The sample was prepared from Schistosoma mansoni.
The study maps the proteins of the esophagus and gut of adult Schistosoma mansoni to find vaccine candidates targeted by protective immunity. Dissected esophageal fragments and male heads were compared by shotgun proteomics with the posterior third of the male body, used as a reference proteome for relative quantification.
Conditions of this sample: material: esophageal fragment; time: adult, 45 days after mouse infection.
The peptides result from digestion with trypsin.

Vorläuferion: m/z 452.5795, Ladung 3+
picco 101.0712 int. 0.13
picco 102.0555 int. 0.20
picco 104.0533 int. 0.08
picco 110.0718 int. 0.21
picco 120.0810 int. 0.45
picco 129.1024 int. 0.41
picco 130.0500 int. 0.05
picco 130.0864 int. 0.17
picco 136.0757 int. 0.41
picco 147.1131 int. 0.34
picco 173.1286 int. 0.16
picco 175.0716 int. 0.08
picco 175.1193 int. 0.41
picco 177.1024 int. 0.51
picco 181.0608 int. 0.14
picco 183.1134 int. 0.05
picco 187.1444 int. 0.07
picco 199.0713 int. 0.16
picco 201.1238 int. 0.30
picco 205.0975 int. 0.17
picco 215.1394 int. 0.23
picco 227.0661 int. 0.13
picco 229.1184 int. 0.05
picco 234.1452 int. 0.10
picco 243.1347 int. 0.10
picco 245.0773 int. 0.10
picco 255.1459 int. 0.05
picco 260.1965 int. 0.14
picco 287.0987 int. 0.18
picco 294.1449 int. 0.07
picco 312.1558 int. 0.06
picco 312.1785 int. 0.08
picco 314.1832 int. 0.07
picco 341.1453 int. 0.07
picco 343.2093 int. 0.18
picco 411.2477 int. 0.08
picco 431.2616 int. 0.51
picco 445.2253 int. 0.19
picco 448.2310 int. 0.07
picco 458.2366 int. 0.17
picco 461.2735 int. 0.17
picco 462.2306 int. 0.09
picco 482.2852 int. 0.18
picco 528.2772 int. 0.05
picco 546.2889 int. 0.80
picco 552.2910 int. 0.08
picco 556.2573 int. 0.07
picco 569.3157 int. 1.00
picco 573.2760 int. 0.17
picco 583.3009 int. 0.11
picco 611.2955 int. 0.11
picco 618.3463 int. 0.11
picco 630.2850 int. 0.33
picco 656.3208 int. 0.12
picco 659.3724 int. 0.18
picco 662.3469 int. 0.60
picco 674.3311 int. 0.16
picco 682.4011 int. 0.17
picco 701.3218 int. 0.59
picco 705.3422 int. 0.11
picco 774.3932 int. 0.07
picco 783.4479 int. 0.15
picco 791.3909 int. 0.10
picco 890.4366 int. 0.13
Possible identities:
- KGGAMQTISAVHR | 0.99
Monoisotopic mass: 1354.7140 Da | Matched intensity: 25% | Cleavages seen: 9 of 12 | From protein: Paramyosin (A0A3Q0KIL4) | Location: 627-639
Peak annotations:
| m/z | ion |
|---|---|
| 175.1193 | y1 |
| 312.1785 | y2 |
| 411.2477 | y3 |
| 482.2852 | y4 |
| 569.3157 | y5 |
| 682.4011 | y6 |
| 783.4479 | y7 |
| 314.1832 | b4 |
| 445.2253 | b5 |
| 674.3311 | b7 |
| 552.2910 | y5-NH3 |
| 556.2573 | b6-NH3 |
| 656.3208 | b7-H2O |
| 101.0712 | imm Q |
| 104.0533 | imm M |
| 110.0718 | imm H |